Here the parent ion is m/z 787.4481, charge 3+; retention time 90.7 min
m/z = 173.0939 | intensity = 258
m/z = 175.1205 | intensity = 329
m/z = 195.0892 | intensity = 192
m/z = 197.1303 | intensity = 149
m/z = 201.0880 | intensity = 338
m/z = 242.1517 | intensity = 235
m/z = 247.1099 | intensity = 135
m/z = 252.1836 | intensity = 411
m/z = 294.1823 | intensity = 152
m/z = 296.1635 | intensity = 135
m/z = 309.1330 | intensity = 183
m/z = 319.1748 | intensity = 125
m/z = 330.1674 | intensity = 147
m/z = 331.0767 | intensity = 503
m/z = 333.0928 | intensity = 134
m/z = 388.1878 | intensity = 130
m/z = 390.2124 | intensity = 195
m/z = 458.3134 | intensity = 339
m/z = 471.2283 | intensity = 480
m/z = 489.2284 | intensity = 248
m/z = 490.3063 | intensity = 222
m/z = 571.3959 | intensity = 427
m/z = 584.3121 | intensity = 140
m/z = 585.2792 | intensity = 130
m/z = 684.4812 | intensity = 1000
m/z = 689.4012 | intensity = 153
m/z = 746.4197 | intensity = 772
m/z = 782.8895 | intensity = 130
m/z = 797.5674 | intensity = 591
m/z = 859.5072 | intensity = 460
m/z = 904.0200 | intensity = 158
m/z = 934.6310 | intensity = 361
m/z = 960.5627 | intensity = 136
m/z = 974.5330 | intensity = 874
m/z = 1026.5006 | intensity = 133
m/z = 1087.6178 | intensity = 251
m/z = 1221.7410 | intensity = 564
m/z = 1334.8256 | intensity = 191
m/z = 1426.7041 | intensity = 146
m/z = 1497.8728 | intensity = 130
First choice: EALQLGHNYIGTEHILLGLIR
ID confidence: confident, 99%
Modified residues: none
Molecular formula: C107H174N30O30
Theoretical neutral mass: 2359.3012 Da
Bond coverage: 9 of 20
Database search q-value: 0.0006
Protein: ATP-dependent Clp protease ATP-binding subunit ClpC1 (clpC1, A0R574)
Precursor neutral mass: 2359.322 Da
Ions assigned:
m/z = 173.0939 | intensity = 258 | ann = a2
m/z = 175.1205 | intensity = 329 | ann = y1
m/z = 195.0892 | intensity = 192 | ann = int GH
m/z = 197.1303 | intensity = 149 | ann = ?
m/z = 201.0880 | intensity = 338 | ann = b2
m/z = 242.1517 | intensity = 235 | ann = int LQ
m/z = 247.1099 | intensity = 135 | ann = ?
m/z = 252.1836 | intensity = 411 | ann = ?
m/z = 294.1823 | intensity = 152 | ann = ?
m/z = 296.1635 | intensity = 135 | ann = b3-H2O
m/z = 309.1330 | intensity = 183 | ann = int GHN
m/z = 319.1748 | intensity = 125 | ann = ?
m/z = 330.1674 | intensity = 147 | ann = ?
m/z = 331.0767 | intensity = 503 | ann = ?
m/z = 333.0928 | intensity = 134 | ann = ?
m/z = 388.1878 | intensity = 130 | ann = ?
m/z = 390.2124 | intensity = 195 | ann = ?
m/z = 458.3134 | intensity = 339 | ann = y4
m/z = 471.2283 | intensity = 480 | ann = ?
m/z = 489.2284 | intensity = 248 | ann = ?
m/z = 490.3063 | intensity = 222 | ann = ?
m/z = 571.3959 | intensity = 427 | ann = y5
m/z = 584.3121 | intensity = 140 | ann = ?
m/z = 585.2792 | intensity = 130 | ann = ?
m/z = 684.4812 | intensity = 1000 | ann = y6
m/z = 689.4012 | intensity = 153 | ann = ?
m/z = 746.4197 | intensity = 772 | ann = ?
m/z = 782.8895 | intensity = 130 | ann = ?
m/z = 797.5674 | intensity = 591 | ann = y7
m/z = 859.5072 | intensity = 460 | ann = ?
m/z = 904.0200 | intensity = 158 | ann = ?
m/z = 934.6310 | intensity = 361 | ann = y8
m/z = 960.5627 | intensity = 136 | ann = ?
m/z = 974.5330 | intensity = 874 | ann = ?
m/z = 1026.5006 | intensity = 133 | ann = b9
m/z = 1087.6178 | intensity = 251 | ann = ?
m/z = 1221.7410 | intensity = 564 | ann = y11
m/z = 1334.8256 | intensity = 191 | ann = y12
m/z = 1426.7041 | intensity = 146 | ann = b13
m/z = 1497.8728 | intensity = 130 | ann = ?

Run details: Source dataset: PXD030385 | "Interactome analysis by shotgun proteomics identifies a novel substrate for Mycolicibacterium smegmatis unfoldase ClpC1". Organism(s): Mycolicibacterium smegmatis MC2 155. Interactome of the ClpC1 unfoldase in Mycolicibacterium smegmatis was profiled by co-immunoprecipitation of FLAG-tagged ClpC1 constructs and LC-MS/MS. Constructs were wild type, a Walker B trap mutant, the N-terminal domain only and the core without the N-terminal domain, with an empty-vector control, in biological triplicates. The peptides come from proteins digested with trypsin. Mass spectrometer used: Q Exactive.